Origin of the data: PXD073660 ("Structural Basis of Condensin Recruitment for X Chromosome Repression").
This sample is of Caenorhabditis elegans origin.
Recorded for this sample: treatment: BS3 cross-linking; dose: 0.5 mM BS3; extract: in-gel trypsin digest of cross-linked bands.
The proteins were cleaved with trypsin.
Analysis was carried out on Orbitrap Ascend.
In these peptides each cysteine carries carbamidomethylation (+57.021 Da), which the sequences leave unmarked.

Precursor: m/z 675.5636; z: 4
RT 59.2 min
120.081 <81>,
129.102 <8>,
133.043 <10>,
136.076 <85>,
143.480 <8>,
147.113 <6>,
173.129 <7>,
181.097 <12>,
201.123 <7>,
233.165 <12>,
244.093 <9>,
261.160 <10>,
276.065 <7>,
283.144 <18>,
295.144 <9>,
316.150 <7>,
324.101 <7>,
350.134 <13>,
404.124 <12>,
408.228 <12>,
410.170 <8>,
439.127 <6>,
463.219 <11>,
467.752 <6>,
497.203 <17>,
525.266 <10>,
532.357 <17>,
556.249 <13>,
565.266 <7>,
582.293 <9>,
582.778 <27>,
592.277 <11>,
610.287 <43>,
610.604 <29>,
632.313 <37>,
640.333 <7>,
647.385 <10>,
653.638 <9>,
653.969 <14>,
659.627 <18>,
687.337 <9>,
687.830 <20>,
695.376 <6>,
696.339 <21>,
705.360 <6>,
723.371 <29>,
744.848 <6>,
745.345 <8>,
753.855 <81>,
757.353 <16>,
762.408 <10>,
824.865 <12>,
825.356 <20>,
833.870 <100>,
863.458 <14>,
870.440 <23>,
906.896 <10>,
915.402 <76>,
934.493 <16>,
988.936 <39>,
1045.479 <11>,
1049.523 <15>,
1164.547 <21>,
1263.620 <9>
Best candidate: ISDFFLFYCDQVDDATDDTRKK
Probability correct: 99%
Close rivals: none found
PTMs: only the fixed ones
Molecular formula: C119H175N29O41S
Calculated mass: 2698.2221 Da
Intensity explained: 93%
Bonds covered: 18 of 21
Protein match: Condensin complex subunit 1 (dpy-28, Q9U2M1)
Protein positions: 984-1005
Precursor neutral mass: 2698.225 Da
Peak identities: y14²⁺ = 833.870; Imm-Y = 136.076; y13²⁺ = 753.855; Imm-F = 120.081; y15²⁺ = 915.402; b5 = 610.287; y16²⁺ = 988.936; y11²⁺ = 632.313; y15³⁺ = 610.604; b6 = 723.371; y10²⁺ = 582.778; b7 = 870.440; y12²⁺ = 696.339; y10 = 1164.547; y12-NH3²⁺ = 687.830; y14-NH3²⁺ = 825.356; y16³⁺ = 659.627; internal SDFF = 497.203; y4 = 532.357; y8 = 934.493; y9 = 1049.523; y7 = 863.458; internal SDF = 350.134; y14³⁺ = 556.249; internal CDQ = 404.124; internal FFL = 408.228; internal FL-CO = 233.165; y14-H2O²⁺ = 824.865; b5-H2O = 592.277; b4 = 463.219; y17²⁺ = 1045.479; y5 = 647.385; y9²⁺ = 525.266; y6 = 762.408; internal FL = 261.160; Imm-C(cam) = 133.043; y15-NH3²⁺ = 906.896; y11 = 1263.620; a5 = 582.293; internal FF = 295.144; y12-H2O²⁺ = 687.337; internal DQ = 244.093; y1-H2O = 129.102; internal DFF = 410.170; y13-NH3²⁺ = 745.345; b2 = 201.123; internal YC = 324.101; a2 = 173.129; internal CD = 276.065; b3 = 316.150; y8²⁺ = 467.752; y13-H2O²⁺ = 744.848; y1 = 147.113; internal YCD = 439.127; a6 = 695.376; b6-H2O = 705.360